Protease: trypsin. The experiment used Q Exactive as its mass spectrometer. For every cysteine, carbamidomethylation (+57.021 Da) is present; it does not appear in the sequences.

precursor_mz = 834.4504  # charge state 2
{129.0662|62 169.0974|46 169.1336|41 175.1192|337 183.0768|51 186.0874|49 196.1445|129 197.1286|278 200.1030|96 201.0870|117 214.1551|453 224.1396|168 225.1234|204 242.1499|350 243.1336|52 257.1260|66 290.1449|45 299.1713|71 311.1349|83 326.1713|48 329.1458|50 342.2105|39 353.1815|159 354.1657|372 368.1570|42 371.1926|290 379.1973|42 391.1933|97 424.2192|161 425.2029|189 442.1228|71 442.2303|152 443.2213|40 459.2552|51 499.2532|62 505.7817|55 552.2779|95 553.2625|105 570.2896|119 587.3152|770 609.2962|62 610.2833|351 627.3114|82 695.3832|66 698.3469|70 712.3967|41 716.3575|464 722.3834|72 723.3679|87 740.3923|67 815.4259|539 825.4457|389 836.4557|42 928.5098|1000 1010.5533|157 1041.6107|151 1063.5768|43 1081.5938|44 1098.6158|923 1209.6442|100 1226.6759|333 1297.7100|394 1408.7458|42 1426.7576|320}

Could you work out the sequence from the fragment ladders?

Converting the precursor at m/z 834.4504 (2+) to neutral mass gives 1666.886 Da.

y ions: C-terminus first, starting mass water plus a proton (19.018):
y1 175.1192: +156.1014 = R
y2 290.1449: +115.0257 = D
y3 391.1933: +101.0484 = T
y5 587.3152: +196.1219 = a gap (could be P + V, in either order)
y6 716.3575: +129.0423 = E
y7 815.4259: +99.0684 = V
y8 928.5098: +113.0839 = L/I
y10 1098.6158: +170.1060 = a gap (could be A + V, or G + L/I, in either order)
y11 1226.6759: +128.0601 = Q
y12 1297.7100: +71.0341 = A
y13 1426.7576: +129.0476 = E
Mass difference, last y ion to MH+: 241.14 = a gap (could be L/I + Q, in either order)

Take a proton (1.007) as the start and read the b series from the N-terminus:
b2 242.1499: +241.1426 = a gap (could be L/I + Q, in either order)
b3 371.1926: +129.0427 = E
b4 442.2303: +71.0377 = A
b5 570.2896: +128.0593 = Q
b6 627.3114: +57.0218 = G
b7 740.3923: +113.0809 = L/I
b? 1081.5938: +341.2015 = a stretch of undetermined residues

From these steps alone: <241.1426>EAQGLLVE<196.1219>TDR. L = Leu or Ile.

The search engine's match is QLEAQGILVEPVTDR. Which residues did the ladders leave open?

Gap 241.1426 -> QL (241.143)
Gap 196.1219 -> PV (196.121)
Calculated mass 1666.889 Da; observed 1666.886 Da.

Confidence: 99%
Peaks accounted for: int(PV-CO) at 169.1336, y1 at 175.1192, int(EA-H2O) at 183.0768, int(QG) at 186.0874, int(PV) at 197.1286, int(AQ) at 200.1030, int(EA) at 201.0870, a2 at 214.1551, b2-H2O at 224.1396, b2-NH3 at 225.1234, b2 at 242.1499, int(LE) at 243.1336, int(AQG) at 257.1260, y2 at 290.1449, int(QGI) at 299.1713, int(EAQ-H2O) at 311.1349, int(VEP) at 326.1713, int(EAQ) at 329.1458, b3-H2O at 353.1815, b3-NH3 at 354.1657, b3 at 371.1926, y3 at 391.1933, b4-H2O at 424.2192, b4-NH3 at 425.2029, b4 at 442.2303, b5-H2O at 552.2779, b5-NH3 at 553.2625, b5 at 570.2896, y5 at 587.3152, b6-H2O at 609.2962, b6-NH3 at 610.2833, b6 at 627.3114, y6-H2O at 698.3469, a7 at 712.3967, y6 at 716.3575, b7-H2O at 722.3834, b7-NH3 at 723.3679, b7 at 740.3923, y7 at 815.4259, p-H2O++ at 825.4457, b8-NH3 at 836.4557, y8 at 928.5098, b10-H2O at 1063.5768, b10 at 1081.5938, y10 at 1098.6158, y11-NH3 at 1209.6442, y11 at 1226.6759, y12 at 1297.7100, y13-H2O at 1408.7458, y13 at 1426.7576